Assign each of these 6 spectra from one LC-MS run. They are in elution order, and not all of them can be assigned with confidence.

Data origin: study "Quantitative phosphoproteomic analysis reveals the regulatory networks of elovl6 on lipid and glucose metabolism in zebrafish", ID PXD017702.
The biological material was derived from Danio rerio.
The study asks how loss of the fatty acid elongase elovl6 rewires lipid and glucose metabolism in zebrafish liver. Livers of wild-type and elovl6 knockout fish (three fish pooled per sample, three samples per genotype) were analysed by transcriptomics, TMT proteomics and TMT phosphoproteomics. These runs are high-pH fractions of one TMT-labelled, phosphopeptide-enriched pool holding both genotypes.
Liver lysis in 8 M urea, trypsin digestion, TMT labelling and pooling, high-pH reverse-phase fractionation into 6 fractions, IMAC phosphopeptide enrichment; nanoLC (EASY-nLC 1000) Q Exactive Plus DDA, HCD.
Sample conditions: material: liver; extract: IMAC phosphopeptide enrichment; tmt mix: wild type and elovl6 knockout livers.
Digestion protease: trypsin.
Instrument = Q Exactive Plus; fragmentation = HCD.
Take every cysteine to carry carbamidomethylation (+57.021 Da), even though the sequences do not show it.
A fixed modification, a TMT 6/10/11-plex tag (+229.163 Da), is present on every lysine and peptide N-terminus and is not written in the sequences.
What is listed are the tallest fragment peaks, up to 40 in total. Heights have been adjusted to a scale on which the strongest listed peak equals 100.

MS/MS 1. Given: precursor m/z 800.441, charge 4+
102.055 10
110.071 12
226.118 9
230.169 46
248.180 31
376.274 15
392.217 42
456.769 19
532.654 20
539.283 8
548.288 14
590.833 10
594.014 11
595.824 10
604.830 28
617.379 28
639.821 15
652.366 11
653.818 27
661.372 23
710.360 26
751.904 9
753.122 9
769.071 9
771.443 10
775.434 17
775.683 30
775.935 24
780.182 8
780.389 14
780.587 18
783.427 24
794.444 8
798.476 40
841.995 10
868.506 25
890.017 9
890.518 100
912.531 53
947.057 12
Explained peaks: y1+ at 376.274, y4+ at 617.379, y7+ at 912.531, y7++ at 456.769, y11++ at 798.476, y11+++ at 532.654, y12++ at 841.995, y13++ at 890.518, y13+++ at 594.014, y14++ at 947.057, b11++ at 653.818, b12++ at 710.360, b6-H3PO4+ at 783.427, b6-H3PO4++ at 392.217, b10-H3PO4++ at 548.288, b11-H3PO4++ at 604.830, b12-H3PO4++ at 661.372, internal PQ at 226.118, internal PSPQTK at 868.506, intact tag at 230.169
Putative peptide: RGSPSS(ph)PASGLLPSPQTKPPTPGSK (moderate, 70%); or RGS(ph)PSSPASGLLPSPQTKPPTPGSK (very low, 15%); or RGSPS(ph)SPASGLLPSPQTKPPTPGSK (very low, 5%)
The doubt is over which residue is modified.
Neutral mass: 3197.735 Da

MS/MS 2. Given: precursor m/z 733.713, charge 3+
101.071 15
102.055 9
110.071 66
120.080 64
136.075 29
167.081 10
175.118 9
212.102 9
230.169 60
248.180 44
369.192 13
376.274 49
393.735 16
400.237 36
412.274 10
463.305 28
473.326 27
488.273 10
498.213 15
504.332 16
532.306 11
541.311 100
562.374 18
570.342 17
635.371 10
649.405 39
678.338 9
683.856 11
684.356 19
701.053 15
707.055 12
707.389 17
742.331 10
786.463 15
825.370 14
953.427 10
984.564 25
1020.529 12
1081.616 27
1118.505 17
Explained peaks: y1+ at 376.274, y2+ at 463.305, y3+ at 562.374, y4+ at 649.405, y5+ at 786.463, y5++ at 393.735, y7+ at 984.564, y8+ at 1081.616, y8++ at 541.311, b2+ at 498.213, b4+ at 742.331, b7+ at 1118.505, y8-H2O++ at 532.306, b2-H3PO4+ at 400.237, b5-H2O+ at 825.370, b6-H2O+ at 953.427, b7-H3PO4+ at 1020.529, parent-H3PO4+++ at 701.053, imm. Q at 101.071, imm. H at 110.071, imm. F at 120.080, intact tag at 230.169
Putative peptide: TS(ph)PFTQFPPTHSVSK (high, 95%); or T(ph)SPFTQFPPTHSVSK (very low, 5%)
The doubt is over which residue is modified.
Monoisotopic mass: 2198.1179 Da | Intensity explained: 70% | Neutral mass: 2198.117 Da

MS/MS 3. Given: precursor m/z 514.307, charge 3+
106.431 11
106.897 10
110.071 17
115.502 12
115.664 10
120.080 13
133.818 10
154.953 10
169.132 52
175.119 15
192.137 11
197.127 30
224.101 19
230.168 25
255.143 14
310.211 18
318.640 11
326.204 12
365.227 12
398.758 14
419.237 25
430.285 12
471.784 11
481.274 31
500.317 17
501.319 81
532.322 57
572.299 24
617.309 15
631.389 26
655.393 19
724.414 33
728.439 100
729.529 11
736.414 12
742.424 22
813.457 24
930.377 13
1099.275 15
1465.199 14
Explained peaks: y1+ at 175.119, y3+ at 419.237, y4+ at 532.322, y5+ at 631.389, y6+ at 728.439, b2+ at 430.285, b3+ at 501.319, b5+ at 655.393, b6+ at 742.424, b7+ at 813.457, y2-NH3+ at 255.143, b6-H2O+ at 724.414, internal PV-CO at 169.132, internal PV at 197.127, internal PVL at 310.211, imm. F at 120.080, intact tag at 230.168
Putative peptide: VTAPGSAPVLFPR (very high, 99%)
Monoisotopic mass: 1539.8976 Da | Intensity explained: 64% | Neutral mass: 1539.899 Da

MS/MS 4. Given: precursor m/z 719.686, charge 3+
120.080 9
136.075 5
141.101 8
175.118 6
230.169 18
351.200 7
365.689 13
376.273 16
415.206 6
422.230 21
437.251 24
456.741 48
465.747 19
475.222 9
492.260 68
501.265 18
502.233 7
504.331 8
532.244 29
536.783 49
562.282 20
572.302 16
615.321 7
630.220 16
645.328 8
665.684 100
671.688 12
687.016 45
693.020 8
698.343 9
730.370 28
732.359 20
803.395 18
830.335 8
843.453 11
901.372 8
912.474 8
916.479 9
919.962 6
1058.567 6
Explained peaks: y1+ at 175.118, y6+ at 630.220, y8+ at 830.335, y9+ at 901.372, b3+ at 562.282, b5+ at 730.370, b6+ at 843.453, y5-H3PO4+ at 475.222, y6-H3PO4+ at 532.244, y7-H3PO4+ at 645.328, y8-H3PO4+ at 732.359, y9-H3PO4+ at 803.395, y10-H3PO4+ at 916.479, b7-H2O+ at 912.474, intact tag at 230.169
Putative peptide: CATPALSAAALASLGGSSS(ph)R (very low, 30%); or CATPALSAAALASLGGS(ph)SSR (very low, 30%); or CATPALSAAALASLGGSS(ph)SR (very low, 30%)
The doubt is over which residue is modified.
Neutral mass: 2156.036 Da

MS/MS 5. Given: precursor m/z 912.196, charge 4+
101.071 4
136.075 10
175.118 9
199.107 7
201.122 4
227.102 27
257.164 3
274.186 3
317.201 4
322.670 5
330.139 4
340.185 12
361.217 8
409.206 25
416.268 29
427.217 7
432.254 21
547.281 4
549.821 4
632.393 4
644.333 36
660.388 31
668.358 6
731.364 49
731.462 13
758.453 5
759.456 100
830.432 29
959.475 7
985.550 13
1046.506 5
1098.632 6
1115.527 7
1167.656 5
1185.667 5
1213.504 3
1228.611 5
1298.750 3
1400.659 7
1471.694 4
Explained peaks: y1+ at 175.118, y2+ at 274.186, y3+ at 361.217, y4+ at 432.254, y5+ at 547.281, y6+ at 644.333, y6++ at 322.670, y7+ at 731.364, y8+ at 830.432, y9+ at 959.475, y10+ at 1046.506, y11+ at 1213.504, b1+ at 317.201, b2+ at 416.268, b4+ at 660.388, b5+ at 759.456, b7+ at 985.550, b8+ at 1098.632, b9+ at 1185.667, b10+ at 1298.750, y11-H3PO4+ at 1115.527, y12-H3PO4+ at 1228.611, y14-H3PO4+ at 1400.659, y15-H3PO4+ at 1471.694, b9-H2O+ at 1167.656, a4+ at 632.393, a5+ at 731.462, internal PE-CO at 199.107, internal LS at 201.122, internal PE at 227.102, internal QNS at 330.139, internal PEL at 340.185, internal PELS at 427.217, internal PELSLQ at 668.358, imm. Q at 101.071, imm. Y at 136.075
Putative peptide: SVPFVPELSLQNSQASYAGDLS(ph)SEVSPDASVR (high, 95%)
Monoisotopic mass: 3644.7450 Da | Intensity explained: 93% | Neutral mass: 3644.755 Da

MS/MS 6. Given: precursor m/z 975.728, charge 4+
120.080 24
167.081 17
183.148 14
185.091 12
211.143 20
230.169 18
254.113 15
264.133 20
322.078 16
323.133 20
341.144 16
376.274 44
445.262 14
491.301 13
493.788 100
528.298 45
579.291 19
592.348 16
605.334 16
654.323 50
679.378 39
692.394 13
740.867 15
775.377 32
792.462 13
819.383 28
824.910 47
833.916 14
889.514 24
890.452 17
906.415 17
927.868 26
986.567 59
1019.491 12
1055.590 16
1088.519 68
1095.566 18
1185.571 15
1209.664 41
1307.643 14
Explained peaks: y1+ at 376.274, y2+ at 491.301, y3+ at 592.348, y4+ at 679.378, y5+ at 792.462, y6+ at 889.514, y6++ at 445.262, y7+ at 986.567, y7++ at 493.788, y10+ at 1307.643, y10++ at 654.323, b6+ at 819.383, b7+ at 906.415, b8+ at 1019.491, y8-H3PO4+ at 1055.590, y8-H3PO4++ at 528.298, y10-H3PO4+ at 1209.664, y10-H3PO4++ at 605.334, b9-H3PO4+ at 1088.519, b10-H3PO4+ at 1185.571, internal PS-H2O at 167.081, internal LP-CO at 183.148, internal PS at 185.091, internal LP at 211.143, internal PGS(ph) at 322.078, imm. F at 120.080, intact tag at 230.169
Putative peptide: SCPSSASIS(ph)PPPTSVLPLPSSSFPGS(ph)PPLSTDK (high, 90%)
Monoisotopic mass: 3898.8759 Da | Intensity explained: 74% | Neutral mass: 3898.883 Da